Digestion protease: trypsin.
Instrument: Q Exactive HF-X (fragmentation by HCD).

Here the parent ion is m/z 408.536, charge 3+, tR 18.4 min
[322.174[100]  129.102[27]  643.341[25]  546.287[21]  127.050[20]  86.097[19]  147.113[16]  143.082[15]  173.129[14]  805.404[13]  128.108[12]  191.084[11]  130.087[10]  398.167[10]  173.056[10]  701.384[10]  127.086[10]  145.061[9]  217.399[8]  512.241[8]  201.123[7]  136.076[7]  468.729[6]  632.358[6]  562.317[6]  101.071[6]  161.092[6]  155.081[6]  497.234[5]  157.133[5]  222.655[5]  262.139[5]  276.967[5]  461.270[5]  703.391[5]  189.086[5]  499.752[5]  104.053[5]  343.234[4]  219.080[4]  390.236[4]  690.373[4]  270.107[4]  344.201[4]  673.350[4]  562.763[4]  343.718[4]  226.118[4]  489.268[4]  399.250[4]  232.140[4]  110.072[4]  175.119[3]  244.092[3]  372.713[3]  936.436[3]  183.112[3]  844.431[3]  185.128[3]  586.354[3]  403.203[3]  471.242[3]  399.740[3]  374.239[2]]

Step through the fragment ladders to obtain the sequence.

With m/z 408.536 and charge 3+, the precursor has a neutral mass of 1222.586 Da.

y ions, from the C-terminus, starting at water plus a proton (19.018):
y1 147.113: +128.095 = K
y2 262.139: +115.026 = D
y3 390.236: +128.097 = K
y4 461.270: +71.034 = A
y5 562.317: +101.047 = T
y6 690.373: +128.056 = Q
y7 805.404: +115.031 = D
y8 936.436: +131.032 = M
From the last y ion to the whole peptide (MH+): 287.16 = possibly M + R (order not shown)

Combined: (287.16 Da)MDQTAKDK. These steps give only the mass of each gap.

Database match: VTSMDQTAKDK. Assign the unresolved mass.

The gap of 287.16 is VTS, calculated 287.148.
The whole peptide comes to 1222.586 Da, against 1222.586 measured.

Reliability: 0.99
Ion assignments: 129.102 y1-H2O; 147.113 y1; 173.129 a2; 805.404 y7; 130.087 y1-NH3; 512.241 y9²⁺; 201.123 b2; 468.729 y8²⁺; 562.317 y5; 101.071 imm Q; 262.139 y2; 461.270 y4; 104.053 imm M; 390.236 y3; 690.373 y6; 673.350 y6-NH3; 562.763 y10²⁺; 936.436 y8; 183.112 b2-H2O; 403.203 y7²⁺